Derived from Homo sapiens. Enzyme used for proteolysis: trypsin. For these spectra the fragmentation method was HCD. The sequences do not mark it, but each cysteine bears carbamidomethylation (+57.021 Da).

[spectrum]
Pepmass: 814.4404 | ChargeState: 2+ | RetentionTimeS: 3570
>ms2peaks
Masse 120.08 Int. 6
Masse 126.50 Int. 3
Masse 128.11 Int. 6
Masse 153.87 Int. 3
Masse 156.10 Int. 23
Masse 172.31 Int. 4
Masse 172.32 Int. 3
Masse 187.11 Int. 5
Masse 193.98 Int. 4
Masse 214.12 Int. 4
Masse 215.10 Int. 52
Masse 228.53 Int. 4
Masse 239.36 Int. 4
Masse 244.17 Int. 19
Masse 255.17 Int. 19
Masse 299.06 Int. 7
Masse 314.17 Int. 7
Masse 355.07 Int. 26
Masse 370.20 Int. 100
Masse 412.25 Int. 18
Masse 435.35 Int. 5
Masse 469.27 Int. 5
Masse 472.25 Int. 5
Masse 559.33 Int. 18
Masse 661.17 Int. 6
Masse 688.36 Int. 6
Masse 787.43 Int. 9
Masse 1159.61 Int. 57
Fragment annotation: 120.08 is F immonium, 128.11 is a1, 156.10 is b1, 187.11 is int(VD-CO), 215.10 is int(VD), 244.17 is y2, 255.17 is b2, 314.17 is int(VDV), 370.20 is b3, 412.25 is y4, 469.27 is b4, 559.33 is y5, 688.36 is y6, 787.43 is y7, 1159.61 is y10
Ranking:
- (ac)-LVDVPFQVEFPAPK (99%)
PTMs: acetylation on the N-terminus; Theoretical neutral mass: 1626.8657 Da; Precursor mass error: +0.3 ppm; Share of listed intensity explained: 82%; Cleavages seen: 9 of 13